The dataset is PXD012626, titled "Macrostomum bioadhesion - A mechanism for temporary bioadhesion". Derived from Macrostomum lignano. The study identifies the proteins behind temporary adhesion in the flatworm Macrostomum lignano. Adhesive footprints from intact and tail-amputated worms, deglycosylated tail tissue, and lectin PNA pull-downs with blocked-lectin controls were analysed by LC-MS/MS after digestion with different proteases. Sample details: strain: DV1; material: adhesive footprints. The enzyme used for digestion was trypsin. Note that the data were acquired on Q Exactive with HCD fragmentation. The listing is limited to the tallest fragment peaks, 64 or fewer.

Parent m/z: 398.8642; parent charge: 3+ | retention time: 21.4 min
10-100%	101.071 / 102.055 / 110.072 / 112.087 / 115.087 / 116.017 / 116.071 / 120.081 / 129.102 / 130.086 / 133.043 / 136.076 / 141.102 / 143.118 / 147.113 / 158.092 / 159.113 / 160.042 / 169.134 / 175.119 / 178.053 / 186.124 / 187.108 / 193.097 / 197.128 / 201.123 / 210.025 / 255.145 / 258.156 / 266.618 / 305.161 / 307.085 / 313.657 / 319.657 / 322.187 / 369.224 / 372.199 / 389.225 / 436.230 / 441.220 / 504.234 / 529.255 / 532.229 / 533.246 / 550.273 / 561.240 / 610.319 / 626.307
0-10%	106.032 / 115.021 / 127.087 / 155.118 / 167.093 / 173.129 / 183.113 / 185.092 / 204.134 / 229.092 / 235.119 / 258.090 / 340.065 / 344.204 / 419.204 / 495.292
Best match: RTNC(+57.02)INNFR, 0.99
Formula: C48H79N19O15S
Precursor mass error: -1.3 ppm
Matched intensity: 33%
Observed mass: 1193.571 Da
Order not shown by the fragments: R1-T2
Assignments:
112.087  Imm-R-17
120.081  Imm-F
133.043  Imm-C(cam)
158.092  y_1-17
175.119  y_1
258.156  b_2
266.618  b_4^2+
305.161  y_2-17
322.187  y_2
344.204  a_3
372.199  b_3
419.204  y_3-17
436.230  y_3
504.234  a_4
532.229  b_4
533.246  y_4-17
550.273  y_4